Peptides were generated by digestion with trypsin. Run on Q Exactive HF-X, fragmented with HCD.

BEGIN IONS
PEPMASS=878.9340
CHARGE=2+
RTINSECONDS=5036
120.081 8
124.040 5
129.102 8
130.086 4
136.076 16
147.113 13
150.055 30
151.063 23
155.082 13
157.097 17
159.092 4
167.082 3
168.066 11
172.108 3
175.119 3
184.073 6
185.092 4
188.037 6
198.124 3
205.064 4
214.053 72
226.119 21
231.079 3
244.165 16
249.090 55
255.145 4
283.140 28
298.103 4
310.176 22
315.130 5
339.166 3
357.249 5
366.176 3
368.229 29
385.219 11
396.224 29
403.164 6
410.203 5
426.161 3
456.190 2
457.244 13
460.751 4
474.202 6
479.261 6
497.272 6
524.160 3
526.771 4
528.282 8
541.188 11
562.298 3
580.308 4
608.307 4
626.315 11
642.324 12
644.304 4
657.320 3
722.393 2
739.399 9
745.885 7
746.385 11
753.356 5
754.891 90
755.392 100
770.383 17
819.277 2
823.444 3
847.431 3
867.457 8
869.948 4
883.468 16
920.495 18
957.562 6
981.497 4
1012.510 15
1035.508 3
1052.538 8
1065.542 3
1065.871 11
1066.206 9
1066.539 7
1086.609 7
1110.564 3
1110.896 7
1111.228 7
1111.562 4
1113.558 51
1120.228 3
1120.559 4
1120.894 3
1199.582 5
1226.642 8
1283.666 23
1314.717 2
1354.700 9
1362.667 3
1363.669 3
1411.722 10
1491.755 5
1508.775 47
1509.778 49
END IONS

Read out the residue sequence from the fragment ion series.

The precursor at m/z 878.9340, charge 2+, has a neutral mass of 1755.853 Da.

Series: y; read from: C-terminus; start: water plus a proton (19.018):
y1 147.113: +128.095 = K
y2 310.176: +163.063 = Y
y3 457.244: +147.068 = F
y4 528.282: +71.038 = A
y5 642.324: +114.042 = N
y6 770.383: +128.059 = Q
y7 883.468: +113.085 = L/I
y8 1012.510: +129.042 = E
y9 1113.558: +101.048 = T
y10 1226.642: +113.084 = L/I
y11 1283.666: +57.024 = G
y12 1354.700: +71.034 = A
y13 1411.722: +57.022 = G
y14 1508.775: +97.053 = P
The last y ion falls 248.09 short of MH+, which corresponds to a gap that may be M(+15.99) + T (this step gives no order)

From the N-terminus, the b series, with one proton (1.007) as its origin:
b2 249.090: +248.083 = a gap that may be M(+15.99) + T (this step gives no order)
b4 403.164: +154.074 = a gap that may be G + P (this step gives no order)
b5 474.202: +71.038 = A
b7 644.304: +170.102 = a gap that may be A + V, or G + L/I (this step gives no order)

Putting the steps together: {248.083}PGAGLTELQNAFYK. This is not a full sequence. Leu and Ile weigh the same, so both are written L.

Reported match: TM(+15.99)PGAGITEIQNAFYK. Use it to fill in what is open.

248.083: TM(+15.99), 248.083 by calculation
Peptide mass: 1755.850 Da (calculated).

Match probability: 99%
What each peak is:
147.113 → y1
310.176 → y2
457.244 → y3
528.282 → y4
642.324 → y5
770.383 → y6
883.468 → y7
1012.510 → y8
1113.558 → y9
1226.642 → y10
1283.666 → y11
1354.700 → y12
1411.722 → y13
1508.775 → y14
754.891 → y14++
249.090 → b2
403.164 → b4
474.202 → b5
644.304 → b7
129.102 → y1-H2O
130.086 → y1-NH3
753.356 → y6-NH3
1491.755 → y14-NH3
745.885 → y14-H2O++
185.092 → b2-CH4SO
231.079 → b2-H2O
339.166 → b4-CH4SO
410.203 → b5-CH4SO
456.190 → b5-H2O
580.308 → b7-CH4SO
226.119 → internal PGA
283.140 → internal PGAG
396.224 → internal PGAGI
497.272 → internal PGAGIT
120.081 → imm. F
136.076 → imm. Y
746.385 → y14-H2O++ isotope
755.392 → y14++ isotope
1509.778 → y14 isotope